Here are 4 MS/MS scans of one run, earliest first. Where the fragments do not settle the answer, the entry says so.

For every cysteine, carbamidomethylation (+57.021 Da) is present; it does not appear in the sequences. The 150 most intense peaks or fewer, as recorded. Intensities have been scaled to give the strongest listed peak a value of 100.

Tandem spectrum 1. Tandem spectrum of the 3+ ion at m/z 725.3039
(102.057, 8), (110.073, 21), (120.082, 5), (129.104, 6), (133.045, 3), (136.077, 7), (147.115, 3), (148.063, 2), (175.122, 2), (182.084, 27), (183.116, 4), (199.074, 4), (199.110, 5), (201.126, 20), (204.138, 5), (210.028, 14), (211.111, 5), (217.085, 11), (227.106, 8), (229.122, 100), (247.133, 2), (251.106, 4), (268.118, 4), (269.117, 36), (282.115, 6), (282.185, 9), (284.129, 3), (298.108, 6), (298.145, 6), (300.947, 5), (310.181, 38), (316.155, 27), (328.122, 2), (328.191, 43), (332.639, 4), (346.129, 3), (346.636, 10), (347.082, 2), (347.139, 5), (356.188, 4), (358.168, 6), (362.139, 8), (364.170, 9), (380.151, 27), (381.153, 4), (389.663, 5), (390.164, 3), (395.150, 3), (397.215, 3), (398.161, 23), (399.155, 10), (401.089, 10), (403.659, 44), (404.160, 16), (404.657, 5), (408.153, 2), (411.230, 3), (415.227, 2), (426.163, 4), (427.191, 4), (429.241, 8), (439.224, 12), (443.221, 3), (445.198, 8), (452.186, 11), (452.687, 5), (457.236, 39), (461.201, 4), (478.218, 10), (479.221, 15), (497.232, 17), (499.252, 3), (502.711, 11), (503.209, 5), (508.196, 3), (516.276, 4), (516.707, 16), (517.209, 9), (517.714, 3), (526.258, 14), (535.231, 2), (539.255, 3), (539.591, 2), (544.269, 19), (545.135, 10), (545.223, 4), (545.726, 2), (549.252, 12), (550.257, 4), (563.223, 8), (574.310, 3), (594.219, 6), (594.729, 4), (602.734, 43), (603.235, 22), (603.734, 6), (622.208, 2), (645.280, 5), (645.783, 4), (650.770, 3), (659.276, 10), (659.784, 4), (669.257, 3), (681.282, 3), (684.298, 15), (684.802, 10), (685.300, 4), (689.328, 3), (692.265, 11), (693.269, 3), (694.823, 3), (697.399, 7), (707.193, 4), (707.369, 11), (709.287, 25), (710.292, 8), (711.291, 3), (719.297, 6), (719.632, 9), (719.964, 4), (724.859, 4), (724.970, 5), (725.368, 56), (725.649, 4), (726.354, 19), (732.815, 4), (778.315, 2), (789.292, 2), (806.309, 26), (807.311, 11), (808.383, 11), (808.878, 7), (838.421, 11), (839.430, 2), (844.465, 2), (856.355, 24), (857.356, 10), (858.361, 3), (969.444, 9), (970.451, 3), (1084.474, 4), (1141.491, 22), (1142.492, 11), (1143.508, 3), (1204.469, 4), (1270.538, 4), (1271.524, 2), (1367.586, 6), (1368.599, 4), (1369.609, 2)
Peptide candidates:
- HCQHENPEGDLFCANCGK with an M+1 precursor: very high, 99%
Organism: Brochothrix thermosphacta
Fragment assignments:
| m/z | ion |
|---|---|
| 102.06 | immonium E |
| 110.07 | immonium H |
| 120.08 | immonium F |
| 129.10 | y1-H2O |
| 133.05 | immonium C(cam) |
| 147.12 | y1 |
| 204.14 | y2 |
| 282.12 | b4^2 |
| 284.13 | int. PEG |
| 346.64 | b5^2 |
| 347.14 | b5^2 isotope |
| 364.17 | y3 |
| 395.15 | b6-NH3^2 |
| 398.16 | a3 |
| 399.16 | int. PEGD |
| 403.66 | b6^2 |
| 404.16 | b6^2 isotope |
| 408.15 | b3-H2O |
| 426.16 | b3 |
| 452.19 | b7^2 |
| 452.69 | b7^2 isotope |
| 478.22 | y4 |
| 508.20 | b8-NH3^2 |
| 516.71 | b8^2 |
| 517.21 | b8^2 isotope |
| 517.71 | b8^2 2nd isotope |
| 535.23 | a4 |
| 545.22 | b9^2 |
| 545.73 | b9^2 isotope |
| 549.25 | y5 |
| 550.26 | y5 isotope |
| 563.22 | b4 |
| 594.22 | b10-NH3^2 |
| 602.73 | b10^2 |
| 603.24 | b10^2 isotope |
| 603.73 | b10^2 2nd isotope |
| 650.77 | b11-NH3^2 |
| 659.28 | b11^2 |
| 684.30 | y12^2 |
| 684.80 | y12^2 isotope |
| 685.30 | y12^2 2nd isotope |
| 692.27 | b5 |
| 693.27 | b5 isotope |
| 709.29 | y6 |
| 710.29 | y6 isotope |
| 711.29 | y6 2nd isotope |
| 719.30 | prec-NH3^3 |
| 719.63 | prec-NH3^3 isotope |
| 719.96 | prec-NH3^3 2nd isotope |
| 724.97 | prec^3 |
| 732.82 | b12^2 |
| 778.32 | a6 |
| 789.29 | b6-NH3 |
| 806.31 | b6 |
| 807.31 | b6 isotope |
| 856.36 | y7 |
| 857.36 | y7 isotope |
| 858.36 | y7 2nd isotope |
| 969.44 | y8 |
| 970.45 | y8 isotope |
| 1084.47 | y9 |
| 1141.49 | y10 |
| 1142.49 | y10 isotope |
| 1204.47 | b10 |
| 1270.54 | y11 |
| 1367.59 | y12 |
| 1368.60 | y12 isotope |
| 1369.61 | y12 2nd isotope |

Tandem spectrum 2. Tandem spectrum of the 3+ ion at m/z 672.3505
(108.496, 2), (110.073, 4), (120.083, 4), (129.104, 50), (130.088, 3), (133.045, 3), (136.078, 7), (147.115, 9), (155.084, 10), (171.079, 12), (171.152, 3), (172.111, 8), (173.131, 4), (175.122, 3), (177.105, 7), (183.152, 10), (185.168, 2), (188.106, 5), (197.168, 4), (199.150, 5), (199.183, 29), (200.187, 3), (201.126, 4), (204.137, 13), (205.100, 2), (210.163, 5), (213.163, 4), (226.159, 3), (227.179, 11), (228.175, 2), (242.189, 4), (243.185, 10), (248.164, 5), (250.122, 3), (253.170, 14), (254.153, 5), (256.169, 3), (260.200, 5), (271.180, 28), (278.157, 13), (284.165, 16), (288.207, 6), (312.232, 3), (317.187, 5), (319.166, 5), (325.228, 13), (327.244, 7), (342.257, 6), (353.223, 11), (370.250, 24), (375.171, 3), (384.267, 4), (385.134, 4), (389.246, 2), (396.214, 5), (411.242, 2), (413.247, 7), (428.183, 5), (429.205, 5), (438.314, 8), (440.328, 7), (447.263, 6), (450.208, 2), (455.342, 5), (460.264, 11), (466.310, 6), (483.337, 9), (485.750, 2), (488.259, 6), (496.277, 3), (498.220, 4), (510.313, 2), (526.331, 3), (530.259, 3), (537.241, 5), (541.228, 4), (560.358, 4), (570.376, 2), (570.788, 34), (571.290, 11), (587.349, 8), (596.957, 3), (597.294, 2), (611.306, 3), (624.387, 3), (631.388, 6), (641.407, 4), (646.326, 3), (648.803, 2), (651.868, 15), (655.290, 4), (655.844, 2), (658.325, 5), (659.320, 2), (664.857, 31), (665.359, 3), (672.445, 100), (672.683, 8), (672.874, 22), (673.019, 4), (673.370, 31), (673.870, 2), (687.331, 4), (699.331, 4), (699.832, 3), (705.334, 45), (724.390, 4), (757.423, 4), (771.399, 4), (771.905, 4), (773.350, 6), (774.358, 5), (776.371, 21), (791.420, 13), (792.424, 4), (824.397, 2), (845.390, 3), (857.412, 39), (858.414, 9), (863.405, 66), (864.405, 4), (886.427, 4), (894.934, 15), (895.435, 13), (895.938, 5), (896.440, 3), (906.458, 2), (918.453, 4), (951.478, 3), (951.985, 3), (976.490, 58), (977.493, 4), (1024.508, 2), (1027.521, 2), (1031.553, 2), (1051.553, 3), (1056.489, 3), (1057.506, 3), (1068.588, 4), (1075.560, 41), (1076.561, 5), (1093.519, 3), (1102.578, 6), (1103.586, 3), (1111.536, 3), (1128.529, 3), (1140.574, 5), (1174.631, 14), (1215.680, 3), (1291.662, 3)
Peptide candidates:
- IISCHIGN(+0.98)GASICAIKDGK: high, 90%
Error: +15.9 ppm
Organism: Brochothrix thermosphacta
Fragment assignments:
| m/z | ion |
|---|---|
| 110.07 | immonium H |
| 129.10 | y1-H2O |
| 130.09 | y1-NH3 |
| 133.05 | immonium C(cam) |
| 147.12 | y1 |
| 199.18 | a2 |
| 200.19 | a2 isotope |
| 204.14 | y2 |
| 227.18 | b2 |
| 319.17 | y3 |
| 396.21 | y7^2 |
| 447.26 | y4 |
| 496.28 | y9^2 |
| 596.96 | y17^3 |
| 597.29 | y17^3 isotope |
| 611.31 | b5 |
| 631.39 | y6 |
| 646.33 | y13^2 |
| 724.39 | b6 |
| 771.40 | y15^2 |
| 771.91 | y15^2 isotope |
| 791.42 | y7 |
| 792.42 | y7 isotope |
| 886.43 | y17-NH3^2 |
| 894.93 | y17^2 |
| 895.44 | y17^2 isotope |
| 895.94 | y17^2 2nd isotope |
| 896.44 | y17^2 3rd isotope |
| 906.46 | b17^2 |
| 951.48 | y18^2 |
| 951.99 | y18^2 isotope |
| 1024.51 | b10 |
| 1093.52 | b11-H2O |
| 1102.58 | y11-NH3 |
| 1103.59 | y11-NH3 isotope |
| 1111.54 | b11 |
| 1291.66 | y13 |

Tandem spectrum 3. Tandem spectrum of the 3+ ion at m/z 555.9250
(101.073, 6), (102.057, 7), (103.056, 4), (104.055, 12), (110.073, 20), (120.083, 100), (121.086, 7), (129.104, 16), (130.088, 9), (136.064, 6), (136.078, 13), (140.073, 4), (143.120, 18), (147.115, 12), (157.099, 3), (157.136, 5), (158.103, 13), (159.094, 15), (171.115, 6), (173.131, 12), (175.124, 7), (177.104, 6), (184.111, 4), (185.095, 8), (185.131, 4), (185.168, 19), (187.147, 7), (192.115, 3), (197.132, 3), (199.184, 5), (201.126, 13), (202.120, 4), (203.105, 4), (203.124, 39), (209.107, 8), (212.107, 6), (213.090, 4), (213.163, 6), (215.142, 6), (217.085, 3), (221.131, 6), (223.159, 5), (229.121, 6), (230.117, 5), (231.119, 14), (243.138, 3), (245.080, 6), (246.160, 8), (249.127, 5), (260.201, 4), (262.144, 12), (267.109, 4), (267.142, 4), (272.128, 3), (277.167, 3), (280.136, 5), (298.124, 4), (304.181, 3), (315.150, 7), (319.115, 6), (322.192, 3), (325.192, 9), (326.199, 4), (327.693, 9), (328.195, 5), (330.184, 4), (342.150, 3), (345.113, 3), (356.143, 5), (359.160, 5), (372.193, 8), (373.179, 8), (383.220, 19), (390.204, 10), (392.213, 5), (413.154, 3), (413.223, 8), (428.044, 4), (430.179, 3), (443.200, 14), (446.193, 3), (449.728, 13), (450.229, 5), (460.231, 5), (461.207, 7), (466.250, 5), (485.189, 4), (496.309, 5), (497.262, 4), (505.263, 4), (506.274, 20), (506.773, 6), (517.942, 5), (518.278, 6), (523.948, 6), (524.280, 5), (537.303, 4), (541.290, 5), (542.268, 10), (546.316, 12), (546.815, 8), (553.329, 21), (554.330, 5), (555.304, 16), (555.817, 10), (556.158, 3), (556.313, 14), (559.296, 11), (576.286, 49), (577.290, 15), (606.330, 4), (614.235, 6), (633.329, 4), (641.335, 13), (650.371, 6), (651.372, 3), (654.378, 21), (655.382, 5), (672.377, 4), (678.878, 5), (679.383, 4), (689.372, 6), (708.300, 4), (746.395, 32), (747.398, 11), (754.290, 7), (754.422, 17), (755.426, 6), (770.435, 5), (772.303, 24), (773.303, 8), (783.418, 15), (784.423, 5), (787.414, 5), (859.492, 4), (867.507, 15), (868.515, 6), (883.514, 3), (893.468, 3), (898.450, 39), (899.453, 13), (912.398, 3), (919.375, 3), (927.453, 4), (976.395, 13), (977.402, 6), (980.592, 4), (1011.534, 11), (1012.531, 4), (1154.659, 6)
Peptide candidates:
- M(+15.99)AHEETGFGIWQDK with an M+1 precursor: high, 90%
- MAH(+15.99)EETGFGIWQDK with an M+1 precursor: very low, 5%
Positional isomers that this scan does not fully resolve.
Fragment assignments for the leading candidate:
| m/z | ion |
|---|---|
| 101.07 | immonium Q |
| 102.06 | immonium E |
| 104.06 | immonium M |
| 110.07 | immonium H |
| 120.08 | immonium F |
| 121.09 | immonium F isotope |
| 129.10 | y1-H2O |
| 130.09 | y1-NH3 |
| 147.12 | y1 |
| 159.09 | immonium W |
| 262.14 | y2 |
| 280.14 | y4-NH3^2 |
| 356.14 | b3 |
| 372.19 | y3-H2O |
| 373.18 | y3-NH3 |
| 390.20 | y3 |
| 430.18 | int. WQD |
| 485.19 | b4 |
| 576.29 | y4 |
| 577.29 | y4 isotope |
| 614.24 | b5 |
| 689.37 | y5 |
| 708.30 | b7-CH4SO |
| 746.40 | y6 |
| 747.40 | y6 isotope |
| 754.29 | b7-H2O |
| 772.30 | b7 |
| 773.30 | b7 isotope |
| 893.47 | y7 |
| 912.40 | b9-CH4SO |
| 919.38 | b8 |
| 976.40 | b9 |
| 977.40 | b9 isotope |

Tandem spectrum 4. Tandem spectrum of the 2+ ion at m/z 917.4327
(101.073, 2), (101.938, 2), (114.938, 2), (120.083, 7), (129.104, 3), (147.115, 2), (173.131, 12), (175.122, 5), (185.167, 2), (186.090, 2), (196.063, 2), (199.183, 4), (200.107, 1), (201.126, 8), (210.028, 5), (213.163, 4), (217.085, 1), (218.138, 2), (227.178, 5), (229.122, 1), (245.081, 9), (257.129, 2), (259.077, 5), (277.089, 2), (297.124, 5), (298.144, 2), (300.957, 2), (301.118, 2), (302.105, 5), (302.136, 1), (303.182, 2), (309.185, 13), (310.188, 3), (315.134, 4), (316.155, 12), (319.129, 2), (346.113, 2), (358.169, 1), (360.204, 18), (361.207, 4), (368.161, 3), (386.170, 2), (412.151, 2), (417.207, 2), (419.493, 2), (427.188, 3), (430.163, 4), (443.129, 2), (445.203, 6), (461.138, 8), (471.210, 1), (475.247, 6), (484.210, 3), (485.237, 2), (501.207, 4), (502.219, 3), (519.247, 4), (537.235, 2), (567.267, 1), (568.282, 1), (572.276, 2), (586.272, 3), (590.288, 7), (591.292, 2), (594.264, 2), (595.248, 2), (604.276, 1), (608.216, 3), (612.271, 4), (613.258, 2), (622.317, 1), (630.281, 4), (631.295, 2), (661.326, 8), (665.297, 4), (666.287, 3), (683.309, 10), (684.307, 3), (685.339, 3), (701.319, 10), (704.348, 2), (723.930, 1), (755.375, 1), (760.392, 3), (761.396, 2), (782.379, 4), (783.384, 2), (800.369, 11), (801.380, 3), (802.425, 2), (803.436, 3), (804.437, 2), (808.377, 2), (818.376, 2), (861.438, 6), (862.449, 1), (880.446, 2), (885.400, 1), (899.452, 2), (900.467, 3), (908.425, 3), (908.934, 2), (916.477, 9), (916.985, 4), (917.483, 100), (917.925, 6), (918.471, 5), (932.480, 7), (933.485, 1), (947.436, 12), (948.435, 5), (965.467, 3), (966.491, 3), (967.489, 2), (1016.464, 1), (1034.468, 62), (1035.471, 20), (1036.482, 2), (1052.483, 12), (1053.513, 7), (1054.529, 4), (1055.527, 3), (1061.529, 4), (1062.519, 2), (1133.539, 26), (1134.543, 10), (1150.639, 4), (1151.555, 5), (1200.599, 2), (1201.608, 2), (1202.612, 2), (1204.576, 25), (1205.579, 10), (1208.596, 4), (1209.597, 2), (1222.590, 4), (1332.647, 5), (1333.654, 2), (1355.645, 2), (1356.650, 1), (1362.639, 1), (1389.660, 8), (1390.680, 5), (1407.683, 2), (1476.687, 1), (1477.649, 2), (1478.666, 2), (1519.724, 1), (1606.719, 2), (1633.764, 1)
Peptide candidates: unidentified

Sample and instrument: Sample details: material: bacterial cells; medium: meat simulation medium; time: exponential growth phase. Peptides were produced with trypsin as the protease. Acquisition: HCD on Q Exactive HF-X.